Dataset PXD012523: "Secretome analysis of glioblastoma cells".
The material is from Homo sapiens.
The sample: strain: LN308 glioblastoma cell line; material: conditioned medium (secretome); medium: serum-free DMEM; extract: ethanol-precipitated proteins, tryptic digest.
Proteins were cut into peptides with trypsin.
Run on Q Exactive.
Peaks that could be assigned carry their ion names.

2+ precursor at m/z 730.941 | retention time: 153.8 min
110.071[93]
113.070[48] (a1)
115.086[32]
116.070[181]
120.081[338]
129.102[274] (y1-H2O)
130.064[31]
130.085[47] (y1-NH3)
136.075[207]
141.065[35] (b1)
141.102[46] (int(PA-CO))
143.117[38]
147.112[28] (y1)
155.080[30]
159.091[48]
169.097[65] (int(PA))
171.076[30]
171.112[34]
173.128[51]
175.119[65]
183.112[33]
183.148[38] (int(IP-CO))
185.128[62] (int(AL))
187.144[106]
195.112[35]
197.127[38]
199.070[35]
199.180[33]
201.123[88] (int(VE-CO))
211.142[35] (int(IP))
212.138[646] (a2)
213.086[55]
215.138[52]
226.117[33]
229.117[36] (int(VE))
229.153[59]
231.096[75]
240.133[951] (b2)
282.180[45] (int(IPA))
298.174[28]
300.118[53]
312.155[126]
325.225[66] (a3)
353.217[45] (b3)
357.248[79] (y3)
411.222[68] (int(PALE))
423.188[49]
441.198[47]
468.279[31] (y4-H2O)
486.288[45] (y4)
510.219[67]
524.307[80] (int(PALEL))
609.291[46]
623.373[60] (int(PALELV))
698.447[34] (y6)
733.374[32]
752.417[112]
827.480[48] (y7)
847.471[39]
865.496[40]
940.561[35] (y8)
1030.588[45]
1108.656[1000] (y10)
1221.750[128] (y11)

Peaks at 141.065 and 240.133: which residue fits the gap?
It works out to 99.068, which fits valine (V) (residue mass 99.068).

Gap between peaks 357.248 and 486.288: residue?
Spacing 129.040 -> glutamate (E), residue mass 129.043.

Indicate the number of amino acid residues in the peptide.
Length: 13 residues.

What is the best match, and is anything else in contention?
{"[Delta:H(2)C(2)]-NVIPALELVEPIK": 0.85}

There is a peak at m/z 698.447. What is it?
m/z 698.447, ion y6, the last 6 residues (LVEPIK), charge 1+.